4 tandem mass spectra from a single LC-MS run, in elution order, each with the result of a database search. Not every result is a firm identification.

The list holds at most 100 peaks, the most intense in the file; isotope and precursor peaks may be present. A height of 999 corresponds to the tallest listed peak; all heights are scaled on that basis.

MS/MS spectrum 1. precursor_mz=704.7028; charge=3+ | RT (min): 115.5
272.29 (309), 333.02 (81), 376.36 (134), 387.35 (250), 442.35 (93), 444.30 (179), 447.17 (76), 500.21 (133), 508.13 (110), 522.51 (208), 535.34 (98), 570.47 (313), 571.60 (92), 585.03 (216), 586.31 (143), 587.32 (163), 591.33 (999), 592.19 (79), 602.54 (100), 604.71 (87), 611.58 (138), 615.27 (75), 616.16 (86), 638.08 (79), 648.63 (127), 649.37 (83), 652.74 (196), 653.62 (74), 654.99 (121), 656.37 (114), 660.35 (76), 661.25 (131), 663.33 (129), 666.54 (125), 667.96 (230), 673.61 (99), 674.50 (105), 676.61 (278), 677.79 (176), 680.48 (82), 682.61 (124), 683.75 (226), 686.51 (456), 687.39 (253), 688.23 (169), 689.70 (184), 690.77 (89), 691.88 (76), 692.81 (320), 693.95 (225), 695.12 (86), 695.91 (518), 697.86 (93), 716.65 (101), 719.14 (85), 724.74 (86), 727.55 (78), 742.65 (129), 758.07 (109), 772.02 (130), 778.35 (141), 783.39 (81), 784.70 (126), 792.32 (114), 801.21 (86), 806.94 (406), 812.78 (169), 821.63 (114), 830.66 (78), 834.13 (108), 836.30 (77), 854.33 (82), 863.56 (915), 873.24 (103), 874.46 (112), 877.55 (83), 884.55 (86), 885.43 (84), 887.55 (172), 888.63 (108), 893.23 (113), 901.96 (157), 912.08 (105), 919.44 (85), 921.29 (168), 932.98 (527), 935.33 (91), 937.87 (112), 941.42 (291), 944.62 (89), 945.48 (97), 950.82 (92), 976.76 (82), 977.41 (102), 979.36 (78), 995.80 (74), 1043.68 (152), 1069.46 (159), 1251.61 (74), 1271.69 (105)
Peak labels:
ion	m/z
y2 +PR	272.29
y3 +D	387.35
y5 +YL	663.33
y6 +D	778.35
y7 +Y	941.42
y8^2 +Q	535.34
y9^2 +V	585.03
y13^2	772.02
y14^2 +Q	836.30
b2 +[TMT6plex]-VI	442.35
b3 +Q	570.47
b6 +PGY	887.55
b7 +G	944.62
b8 +V	1043.68
b8^2	522.51
b10^2 +QY	667.96
b12^2 +DY	806.94
b13^2 +L	863.56
b14^2 +D	921.29
b3 iso1	571.60
b6 iso1	888.63
Suggested sequence: [TMT6plex]-VIQPGYGVQYDYLDPR, probability 0.99
Modified residues: a TMT 6/10/11-plex tag on the N-terminus
Molecular formula: C95[13C]4H147N22[15N]O28
Bonds covered: 11 of 15
Neutral mass: 2111.087 Da
Order not shown by the fragments: V1-I2, P4-Y6, P15-R16

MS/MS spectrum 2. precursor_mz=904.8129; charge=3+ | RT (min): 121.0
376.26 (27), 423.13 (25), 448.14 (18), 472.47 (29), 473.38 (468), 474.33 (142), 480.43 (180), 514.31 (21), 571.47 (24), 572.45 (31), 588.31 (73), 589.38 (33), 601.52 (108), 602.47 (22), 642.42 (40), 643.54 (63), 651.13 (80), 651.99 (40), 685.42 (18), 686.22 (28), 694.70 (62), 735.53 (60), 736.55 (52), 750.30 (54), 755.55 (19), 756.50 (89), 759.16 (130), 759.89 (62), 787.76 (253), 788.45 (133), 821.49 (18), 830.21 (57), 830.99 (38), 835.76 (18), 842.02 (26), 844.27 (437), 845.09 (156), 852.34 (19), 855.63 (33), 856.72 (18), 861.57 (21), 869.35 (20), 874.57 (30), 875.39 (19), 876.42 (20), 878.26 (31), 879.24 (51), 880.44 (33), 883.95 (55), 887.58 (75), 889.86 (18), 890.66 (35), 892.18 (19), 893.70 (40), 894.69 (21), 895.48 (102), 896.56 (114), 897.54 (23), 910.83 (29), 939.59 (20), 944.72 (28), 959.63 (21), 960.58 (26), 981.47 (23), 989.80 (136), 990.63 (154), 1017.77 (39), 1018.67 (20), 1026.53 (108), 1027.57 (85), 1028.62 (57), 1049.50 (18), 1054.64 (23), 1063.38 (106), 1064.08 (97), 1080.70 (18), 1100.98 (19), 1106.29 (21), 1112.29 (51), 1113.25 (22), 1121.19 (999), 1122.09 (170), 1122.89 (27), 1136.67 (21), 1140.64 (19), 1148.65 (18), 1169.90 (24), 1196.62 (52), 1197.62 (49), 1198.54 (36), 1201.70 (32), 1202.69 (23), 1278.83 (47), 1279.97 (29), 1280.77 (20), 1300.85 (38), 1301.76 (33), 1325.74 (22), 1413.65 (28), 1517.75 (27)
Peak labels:
ion	m/z
y1 +K[TMT6plex]	376.26
y2 +P	473.38
y3 +D	588.31
y4 +F	735.53
y5 +C[Carbamidomethyl]	895.48
y6 +M	1026.53
y8 +GL	1196.62
y9 +E	1325.74
y11^2 +VS	756.50
b5	959.63
b5^2	480.43
b7 +LE	1201.70
b7^2	601.52
b8 +V	1300.85
b10^2 +SE	759.16
b11^2 +G	787.76
b12^2 +L	844.27
b14^2 +MC[Carbamidomethyl]	989.80
y15-H2O^2	990.63
b15^2 or y17^2	1063.38
y2 iso1	474.33
y3 iso1	589.38
y6 iso1	1027.57
y8 iso1	1197.62
b7 iso1	1202.69
b8 iso1	1301.76
Suggested sequence: [TMT6plex]-K[TMT6plex]AGEDLEVSEGLMC[Carbamidomethyl]FDPK[TMT6plex], probability 0.99
Modified residues: a TMT 6/10/11-plex tag on the N-terminus, a TMT 6/10/11-plex tag on K1, carbamidomethylation on C14 and a TMT 6/10/11-plex tag on K18
Molecular formula: C110[13C]12H197N24[15N]3O37S2
Bonds covered: 12 of 17
Neutral mass: 2711.417 Da
Order not shown by the fragments: K1-D5, L6-E7

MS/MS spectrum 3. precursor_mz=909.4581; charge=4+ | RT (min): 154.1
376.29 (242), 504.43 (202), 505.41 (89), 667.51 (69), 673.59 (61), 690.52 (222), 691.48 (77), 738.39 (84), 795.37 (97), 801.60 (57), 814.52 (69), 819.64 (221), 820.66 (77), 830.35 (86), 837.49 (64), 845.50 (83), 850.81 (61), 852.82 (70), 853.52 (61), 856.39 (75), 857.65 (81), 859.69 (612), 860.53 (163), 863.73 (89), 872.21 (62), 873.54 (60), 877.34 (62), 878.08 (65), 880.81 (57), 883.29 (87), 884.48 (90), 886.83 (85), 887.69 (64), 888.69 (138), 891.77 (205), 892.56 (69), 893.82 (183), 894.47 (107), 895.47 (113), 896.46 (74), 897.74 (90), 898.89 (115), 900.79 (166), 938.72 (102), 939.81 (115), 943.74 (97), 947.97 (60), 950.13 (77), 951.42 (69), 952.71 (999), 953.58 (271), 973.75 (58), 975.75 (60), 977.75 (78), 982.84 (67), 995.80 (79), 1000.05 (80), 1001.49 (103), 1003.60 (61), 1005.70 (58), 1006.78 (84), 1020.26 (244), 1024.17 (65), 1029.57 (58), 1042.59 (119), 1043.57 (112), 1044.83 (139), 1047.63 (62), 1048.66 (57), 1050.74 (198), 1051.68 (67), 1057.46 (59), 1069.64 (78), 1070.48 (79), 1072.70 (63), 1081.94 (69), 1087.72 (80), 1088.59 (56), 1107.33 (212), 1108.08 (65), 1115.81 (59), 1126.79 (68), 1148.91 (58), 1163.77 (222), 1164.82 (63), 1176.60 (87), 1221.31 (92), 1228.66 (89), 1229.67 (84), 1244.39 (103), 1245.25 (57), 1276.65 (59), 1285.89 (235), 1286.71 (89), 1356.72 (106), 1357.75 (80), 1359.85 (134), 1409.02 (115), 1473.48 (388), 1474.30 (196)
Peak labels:
ion	m/z
y1 +K[TMT6plex]	376.29
y2 +Q	504.43
y3 +W	690.52
y4 +E	819.64
b12^2	795.37
b14^2 +GA	859.69
b15^2 +W	952.71
b17^2 +PV	1050.74
b18^2 +L	1107.33
b19^2 +L	1163.77
b20^2 +D	1221.31
b21^2 +E	1285.89
b23^2 +FV	1409.02
b24^2 +E	1473.48
y4-H2O	801.60
y6-H2O	1047.63
b15-H2O^2	943.74
y2 iso1	505.41
y3 iso1	691.48
y4 iso1	820.66
Suggested sequence: [TMT6plex]-TVHADLSNYDEDGAWPVLLDEFVEWQK[TMT6plex], probability 0.99
Modified residues: a TMT 6/10/11-plex tag on the N-terminus and a TMT 6/10/11-plex tag on K27
Molecular formula: C161[13C]8H246N36[15N]2O51
Bonds covered: 12 of 26
Neutral mass: 3633.803 Da
Order not shown by the fragments: T1-D12, G13-A14, P16-V17, F22-V23

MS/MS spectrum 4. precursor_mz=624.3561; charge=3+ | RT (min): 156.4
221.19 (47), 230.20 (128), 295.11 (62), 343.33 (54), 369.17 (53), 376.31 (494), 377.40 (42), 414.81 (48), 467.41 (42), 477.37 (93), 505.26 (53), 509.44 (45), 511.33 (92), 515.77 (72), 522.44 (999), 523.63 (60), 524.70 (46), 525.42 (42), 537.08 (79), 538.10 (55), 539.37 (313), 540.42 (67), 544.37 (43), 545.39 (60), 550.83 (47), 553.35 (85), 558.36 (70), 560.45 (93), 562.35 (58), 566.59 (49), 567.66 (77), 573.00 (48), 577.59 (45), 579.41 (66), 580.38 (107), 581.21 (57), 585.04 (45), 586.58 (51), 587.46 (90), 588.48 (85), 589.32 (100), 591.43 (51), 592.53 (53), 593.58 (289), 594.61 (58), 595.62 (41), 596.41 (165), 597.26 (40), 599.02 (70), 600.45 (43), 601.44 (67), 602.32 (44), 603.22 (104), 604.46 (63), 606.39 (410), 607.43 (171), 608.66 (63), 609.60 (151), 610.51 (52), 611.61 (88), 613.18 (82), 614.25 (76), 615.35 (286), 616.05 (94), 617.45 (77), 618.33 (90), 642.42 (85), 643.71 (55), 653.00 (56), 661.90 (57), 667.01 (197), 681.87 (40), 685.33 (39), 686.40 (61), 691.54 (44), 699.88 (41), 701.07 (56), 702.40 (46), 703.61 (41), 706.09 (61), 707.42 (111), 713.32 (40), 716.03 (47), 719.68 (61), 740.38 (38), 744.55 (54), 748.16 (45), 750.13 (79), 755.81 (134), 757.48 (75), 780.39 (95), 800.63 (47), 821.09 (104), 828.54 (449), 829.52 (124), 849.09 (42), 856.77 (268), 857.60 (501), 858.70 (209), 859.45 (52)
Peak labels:
ion	m/z
y5	539.37
y6 +F	686.40
y9^2 +PM[Oxidation]L	522.44
y10^2 +W	615.35
b3 +[TMT6plex]-WLL	642.42
b4 +W	828.54
b7^2 +PM[Oxidation]L	593.58
b8^2 +F	667.01
b2-H2O	511.33
y5 iso1	540.42
b4 iso1	829.52
Suggested sequence: [TMT6plex]-WLLWPM[Oxidation]LFPVAPR, probability 0.65; else something unlisted, probability 0.35
Neutral mass: 1870.046 Da

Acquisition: The sample originates from Homo sapiens. The protein sample was treated with trypsin for digestion. MS instrument: Orbitrap Fusion Lumos | fragmentation: CID. Fragments were measured at unit resolution, so match them within 0.5 m/z.